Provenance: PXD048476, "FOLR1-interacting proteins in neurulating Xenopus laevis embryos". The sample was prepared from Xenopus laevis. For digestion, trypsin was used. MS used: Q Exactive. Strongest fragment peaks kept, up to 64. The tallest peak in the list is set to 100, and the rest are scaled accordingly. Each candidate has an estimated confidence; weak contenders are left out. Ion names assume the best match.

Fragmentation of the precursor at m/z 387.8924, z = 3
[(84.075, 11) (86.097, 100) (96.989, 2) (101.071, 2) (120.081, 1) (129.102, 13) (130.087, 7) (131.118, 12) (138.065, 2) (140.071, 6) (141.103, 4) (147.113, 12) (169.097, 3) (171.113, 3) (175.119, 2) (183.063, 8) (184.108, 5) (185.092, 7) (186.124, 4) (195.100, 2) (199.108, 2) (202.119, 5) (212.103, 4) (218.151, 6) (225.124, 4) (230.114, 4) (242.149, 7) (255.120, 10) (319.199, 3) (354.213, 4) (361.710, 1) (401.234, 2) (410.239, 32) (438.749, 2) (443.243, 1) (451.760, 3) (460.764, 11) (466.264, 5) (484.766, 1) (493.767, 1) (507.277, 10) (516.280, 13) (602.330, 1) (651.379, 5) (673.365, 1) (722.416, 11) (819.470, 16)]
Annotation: {"y(1)": 147.11, "y(2)": 218.15, "y(3)": 319.20, "y(4)": 466.26, "y(5)": 651.38, "y(6)": 722.42, "y(6)^2+": 361.71, "y(7)": 819.47, "y(7)^2+": 410.24, "y(8)^2+": 460.76, "b(2)": 242.15, "y(1)-18": 129.10, "y(1)-17": 130.09, "y(7)-18^2+": 401.23, "y(8)-18^2+": 451.76, "y(9)-17^2+": 516.28, "b(2)-17": 225.12, "PA-28 internal": 141.10, "PA internal": 169.10, "TP-28 internal": 171.11, "TP internal": 199.11, "QT-28 internal": 202.12, "QT-18 internal": 212.10, "QT internal": 230.11, "PAK[Carbamidomethyl] internal": 354.21, "PAK[Carbamidomethyl]FT internal": 602.33, "PAK[Carbamidomethyl]FTA internal": 673.37, "Imm-L/I": 86.10, "Imm-Q": 101.07, "Imm-F": 120.08}
Peptide: IQTPAK[Carbamidomethyl]FTAK
Estimated probability: 90%
Modified residues: carbamidomethylation on K6; Theoretical neutral mass: 1160.6554 Da; Precursor mass error: +0.0 ppm; Intensity explained: 77%; Bonds covered: 8 of 9; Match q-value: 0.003; Precursor neutral mass: 1160.655 Da; Stretches of unproven order: I1-Q2